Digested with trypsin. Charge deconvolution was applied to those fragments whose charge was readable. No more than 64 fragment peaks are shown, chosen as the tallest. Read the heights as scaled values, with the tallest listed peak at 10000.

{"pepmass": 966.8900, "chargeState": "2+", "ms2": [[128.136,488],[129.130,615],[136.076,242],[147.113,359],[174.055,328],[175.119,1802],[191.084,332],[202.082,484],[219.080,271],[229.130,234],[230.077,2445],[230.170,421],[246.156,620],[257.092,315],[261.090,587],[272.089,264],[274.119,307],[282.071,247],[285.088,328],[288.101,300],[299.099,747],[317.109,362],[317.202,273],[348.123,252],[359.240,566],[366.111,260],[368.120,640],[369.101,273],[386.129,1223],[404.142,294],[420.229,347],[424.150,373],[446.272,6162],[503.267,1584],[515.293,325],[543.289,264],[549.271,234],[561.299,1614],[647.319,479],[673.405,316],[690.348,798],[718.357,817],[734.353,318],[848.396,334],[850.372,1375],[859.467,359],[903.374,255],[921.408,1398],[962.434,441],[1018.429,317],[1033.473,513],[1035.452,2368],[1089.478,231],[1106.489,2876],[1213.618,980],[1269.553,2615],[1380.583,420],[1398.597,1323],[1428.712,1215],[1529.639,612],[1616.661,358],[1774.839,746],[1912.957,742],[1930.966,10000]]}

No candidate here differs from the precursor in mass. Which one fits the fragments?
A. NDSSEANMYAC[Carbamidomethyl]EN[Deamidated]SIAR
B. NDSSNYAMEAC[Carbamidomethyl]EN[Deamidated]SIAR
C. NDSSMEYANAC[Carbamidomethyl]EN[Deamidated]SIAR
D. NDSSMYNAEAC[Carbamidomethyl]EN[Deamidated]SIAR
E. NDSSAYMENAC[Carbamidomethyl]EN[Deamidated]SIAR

It is C, NDSSMEYANAC[Carbamidomethyl]EN[Deamidated]SIAR. Counting the matched b and y ions gives 13 for A, 13 for B, 17 for C, 14 for D and 14 for E.

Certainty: very strong
Matched peaks:
immonium Y	136.08
y1	175.12
int. SM-CO	191.08
a2	202.08
int. SM	219.08
y2-NH3	229.13
b2	230.08
y2	246.16
int. ME	261.09
b3-H2O	299.10
b3	317.11
int. SME	348.12
y3	359.24
b4-H2O	386.13
b4	404.14
int. MEY	424.15
y4	446.27
y5-H2O	543.29
y5	561.30
y6	690.35
y7	850.37
y8	921.41
y9-NH3	1018.43
y9	1035.45
y10	1106.49
y11	1269.55
y12-H2O	1380.58
y12	1398.60
y13	1529.64
y14	1616.66